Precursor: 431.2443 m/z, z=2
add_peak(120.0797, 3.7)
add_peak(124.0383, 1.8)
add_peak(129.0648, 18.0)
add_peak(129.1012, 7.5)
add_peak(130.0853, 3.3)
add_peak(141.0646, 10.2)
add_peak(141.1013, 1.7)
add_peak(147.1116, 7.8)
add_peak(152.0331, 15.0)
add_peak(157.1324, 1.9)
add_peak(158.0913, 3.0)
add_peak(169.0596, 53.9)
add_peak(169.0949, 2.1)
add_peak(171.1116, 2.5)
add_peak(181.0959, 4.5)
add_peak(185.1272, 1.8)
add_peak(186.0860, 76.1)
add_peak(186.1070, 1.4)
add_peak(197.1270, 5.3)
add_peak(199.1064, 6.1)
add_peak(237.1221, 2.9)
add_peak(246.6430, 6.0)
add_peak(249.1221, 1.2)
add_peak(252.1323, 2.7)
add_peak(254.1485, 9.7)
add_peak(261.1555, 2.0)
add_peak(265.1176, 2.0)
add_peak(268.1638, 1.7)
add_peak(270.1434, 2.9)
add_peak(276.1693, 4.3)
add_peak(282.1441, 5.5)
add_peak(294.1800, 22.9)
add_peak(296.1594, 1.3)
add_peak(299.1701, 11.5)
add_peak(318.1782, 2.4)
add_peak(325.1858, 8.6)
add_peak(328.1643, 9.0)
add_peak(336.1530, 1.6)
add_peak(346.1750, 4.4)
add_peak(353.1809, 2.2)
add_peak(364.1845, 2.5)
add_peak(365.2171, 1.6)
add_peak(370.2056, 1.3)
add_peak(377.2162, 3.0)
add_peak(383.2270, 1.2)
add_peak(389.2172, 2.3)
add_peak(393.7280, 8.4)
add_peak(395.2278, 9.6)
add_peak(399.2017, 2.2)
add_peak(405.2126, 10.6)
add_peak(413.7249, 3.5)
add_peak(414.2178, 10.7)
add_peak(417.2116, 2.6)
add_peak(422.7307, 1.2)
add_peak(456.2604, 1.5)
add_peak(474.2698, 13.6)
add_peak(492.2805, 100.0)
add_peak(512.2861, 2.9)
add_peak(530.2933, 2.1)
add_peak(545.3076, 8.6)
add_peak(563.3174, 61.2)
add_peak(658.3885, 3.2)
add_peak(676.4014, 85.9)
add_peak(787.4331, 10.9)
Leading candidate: GQLAPTFK
Certainty: firm, 99%
Mods: none
Molecular formula: C40H64N10O11
Mass error: -1.8 ppm
Share of listed intensity explained: 82%
Stretches of unproven order: G1-Q2
Annotation:
add_peak(120.0797, 3.7) [F immonium]
add_peak(124.0383, 1.8) [?]
add_peak(129.0648, 18.0) [?]
add_peak(129.1012, 7.5) [y1-H2O]
add_peak(130.0853, 3.3) [y1-NH3]
add_peak(141.0646, 10.2) [?]
add_peak(141.1013, 1.7) [int AP-CO]
add_peak(147.1116, 7.8) [y1]
add_peak(152.0331, 15.0) [?]
add_peak(157.1324, 1.9) [int LA-CO]
add_peak(158.0913, 3.0) [a2]
add_peak(169.0596, 53.9) [b2-NH3]
add_peak(169.0949, 2.1) [int AP]
add_peak(171.1116, 2.5) [int PT-CO]
add_peak(181.0959, 4.5) [int PT-H2O]
add_peak(185.1272, 1.8) [int LA]
add_peak(186.0860, 76.1) [b2]
add_peak(186.1070, 1.4) [?]
add_peak(197.1270, 5.3) [?]
add_peak(199.1064, 6.1) [int PT]
add_peak(237.1221, 2.9) [?]
add_peak(246.6430, 6.0) [y4++]
add_peak(249.1221, 1.2) [int TF]
add_peak(252.1323, 2.7) [int APT-H2O]
add_peak(254.1485, 9.7) [?]
add_peak(261.1555, 2.0) [?]
add_peak(265.1176, 2.0) [?]
add_peak(268.1638, 1.7) [?]
add_peak(270.1434, 2.9) [int APT]
add_peak(276.1693, 4.3) [y2-H2O]
add_peak(282.1441, 5.5) [b3-NH3]
add_peak(294.1800, 22.9) [y2]
add_peak(296.1594, 1.3) [?]
add_peak(299.1701, 11.5) [b3]
add_peak(318.1782, 2.4) [?]
add_peak(325.1858, 8.6) [?]
add_peak(328.1643, 9.0) [int PTF-H2O]
add_peak(336.1530, 1.6) [?]
add_peak(346.1750, 4.4) [int PTF]
add_peak(353.1809, 2.2) [b4-NH3]
add_peak(364.1845, 2.5) [?]
add_peak(365.2171, 1.6) [?]
add_peak(370.2056, 1.3) [b4]
add_peak(377.2162, 3.0) [y3-H2O]
add_peak(383.2270, 1.2) [int LAPT]
add_peak(389.2172, 2.3) [?]
add_peak(393.7280, 8.4) [y7-H2O++]
add_peak(395.2278, 9.6) [y3]
add_peak(399.2017, 2.2) [?]
add_peak(405.2126, 10.6) [?]
add_peak(413.7249, 3.5) [?]
add_peak(414.2178, 10.7) [?]
add_peak(417.2116, 2.6) [int APTF]
add_peak(422.7307, 1.2) [p-NH3++]
add_peak(456.2604, 1.5) [?]
add_peak(474.2698, 13.6) [y4-H2O]
add_peak(492.2805, 100.0) [y4]
add_peak(512.2861, 2.9) [?]
add_peak(530.2933, 2.1) [?]
add_peak(545.3076, 8.6) [y5-H2O]
add_peak(563.3174, 61.2) [y5]
add_peak(658.3885, 3.2) [y6-H2O]
add_peak(676.4014, 85.9) [y6]
add_peak(787.4331, 10.9) [y7-NH3]

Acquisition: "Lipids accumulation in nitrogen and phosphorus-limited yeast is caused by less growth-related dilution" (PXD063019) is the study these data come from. Species listed for the study: Yarrowia lipolytica and Rhodotorula toruloides. Recorded for this sample: strain: IFO0880; material: cells; method: label-free data-dependent acquisition, Orbitrap Fusion Lumos. enzyme=trypsin. The method of fragmentation was HCD.